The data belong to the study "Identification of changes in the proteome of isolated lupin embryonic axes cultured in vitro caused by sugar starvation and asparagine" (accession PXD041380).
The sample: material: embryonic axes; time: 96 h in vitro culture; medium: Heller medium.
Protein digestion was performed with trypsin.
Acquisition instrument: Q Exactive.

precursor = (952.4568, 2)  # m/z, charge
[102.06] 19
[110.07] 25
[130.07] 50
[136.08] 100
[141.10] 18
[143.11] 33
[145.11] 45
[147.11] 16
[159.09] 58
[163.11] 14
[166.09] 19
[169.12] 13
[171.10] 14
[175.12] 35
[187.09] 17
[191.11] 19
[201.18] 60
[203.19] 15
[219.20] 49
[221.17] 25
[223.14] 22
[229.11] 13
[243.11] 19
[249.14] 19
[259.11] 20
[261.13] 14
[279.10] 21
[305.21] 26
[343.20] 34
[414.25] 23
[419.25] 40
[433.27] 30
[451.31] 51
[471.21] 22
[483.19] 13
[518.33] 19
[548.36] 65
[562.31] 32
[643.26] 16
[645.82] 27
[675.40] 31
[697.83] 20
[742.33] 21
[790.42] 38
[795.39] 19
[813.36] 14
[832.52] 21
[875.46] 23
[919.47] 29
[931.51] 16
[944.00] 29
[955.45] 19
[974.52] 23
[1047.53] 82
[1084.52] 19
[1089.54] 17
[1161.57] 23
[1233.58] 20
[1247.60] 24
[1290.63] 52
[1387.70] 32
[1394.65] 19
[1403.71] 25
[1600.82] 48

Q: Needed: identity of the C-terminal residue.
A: The residue is phenylalanine (F).

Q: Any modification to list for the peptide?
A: Yes, it bears an iTRAQ 8-plex tag on the N-terminus.

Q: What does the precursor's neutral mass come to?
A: By the relation M = (m/z − 1.00728) × 2, M is 1902.899 Da.

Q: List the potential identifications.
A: [+304.2054]-QEIDEQWGLYDGF (99%)

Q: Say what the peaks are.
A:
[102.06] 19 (unassigned)
[110.07] 25 (unassigned)
[130.07] 50 (unassigned)
[136.08] 100 (immonium Y)
[141.10] 18 (unassigned)
[143.11] 33 (unassigned)
[145.11] 45 (unassigned)
[147.11] 16 (unassigned)
[159.09] 58 (immonium W)
[163.11] 14 (unassigned)
[166.09] 19 (y1)
[169.12] 13 (unassigned)
[171.10] 14 (unassigned)
[175.12] 35 (unassigned)
[187.09] 17 (unassigned)
[191.11] 19 (unassigned)
[201.18] 60 (unassigned)
[203.19] 15 (unassigned)
[219.20] 49 (unassigned)
[221.17] 25 (unassigned)
[223.14] 22 (unassigned)
[229.11] 13 (unassigned)
[243.11] 19 (unassigned)
[249.14] 19 (unassigned)
[259.11] 20 (unassigned)
[261.13] 14 (unassigned)
[279.10] 21 (unassigned)
[305.21] 26 (intact tag)
[343.20] 34 (unassigned)
[414.25] 23 (unassigned)
[419.25] 40 (unassigned)
[433.27] 30 (b1)
[451.31] 51 (unassigned)
[471.21] 22 (unassigned)
[483.19] 13 (y4-H2O)
[518.33] 19 (unassigned)
[548.36] 65 (unassigned)
[562.31] 32 (b2)
[643.26] 16 (unassigned)
[645.82] 27 (unassigned)
[675.40] 31 (b3)
[697.83] 20 (unassigned)
[742.33] 21 (unassigned)
[790.42] 38 (b4)
[795.39] 19 (unassigned)
[813.36] 14 (unassigned)
[832.52] 21 (unassigned)
[875.46] 23 (unassigned)
[919.47] 29 (b5)
[931.51] 16 (unassigned)
[944.00] 29 (unassigned)
[955.45] 19 (unassigned)
[974.52] 23 (unassigned)
[1047.53] 82 (b6)
[1084.52] 19 (unassigned)
[1089.54] 17 (unassigned)
[1161.57] 23 (unassigned)
[1233.58] 20 (unassigned)
[1247.60] 24 (unassigned)
[1290.63] 52 (b8)
[1387.70] 32 (unassigned)
[1394.65] 19 (unassigned)
[1403.71] 25 (b9)
[1600.82] 48 (unassigned)